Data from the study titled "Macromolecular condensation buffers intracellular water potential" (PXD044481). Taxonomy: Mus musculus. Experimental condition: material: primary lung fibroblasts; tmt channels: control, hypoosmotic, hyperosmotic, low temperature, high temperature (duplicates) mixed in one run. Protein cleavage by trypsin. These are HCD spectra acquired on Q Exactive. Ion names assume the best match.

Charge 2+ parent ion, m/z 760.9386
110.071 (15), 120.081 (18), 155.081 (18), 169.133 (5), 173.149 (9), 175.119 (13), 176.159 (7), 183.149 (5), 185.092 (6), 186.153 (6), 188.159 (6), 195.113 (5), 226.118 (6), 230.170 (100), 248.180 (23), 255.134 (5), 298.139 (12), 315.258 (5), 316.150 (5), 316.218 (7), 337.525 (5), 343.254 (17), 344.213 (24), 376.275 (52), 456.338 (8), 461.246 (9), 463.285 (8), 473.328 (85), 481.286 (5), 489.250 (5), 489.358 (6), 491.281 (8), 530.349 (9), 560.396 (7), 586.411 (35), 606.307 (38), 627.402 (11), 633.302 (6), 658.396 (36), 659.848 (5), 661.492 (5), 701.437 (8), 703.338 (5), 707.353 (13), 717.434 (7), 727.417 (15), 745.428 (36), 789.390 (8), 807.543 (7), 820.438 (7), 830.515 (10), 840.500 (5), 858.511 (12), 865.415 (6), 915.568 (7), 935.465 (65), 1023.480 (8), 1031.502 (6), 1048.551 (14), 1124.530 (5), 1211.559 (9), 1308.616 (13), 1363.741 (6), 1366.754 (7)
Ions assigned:
376.275	y1
473.328	y2
586.411	y3
701.437	y4
915.568	y6
344.213	b1
491.281	b2
606.307	b3
707.353	b4
820.438	b5
935.465	b6
1048.551	b7
316.218	a1
463.285	a2
120.081	F immonium
230.170	intact tag
What it could be:
1. (tmt)-NFDTLDLPK(tmt) 99%
Modified residues: a TMT 6/10/11-plex tag on the N-terminus and a TMT 6/10/11-plex tag on K9
Molecular formula: C64[13C]8H115N13[15N]2O20
Intensity explained: 52%
Bonds covered: 8 of 8
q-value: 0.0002
Organism: Mus musculus
Observed mass: 1519.863 Da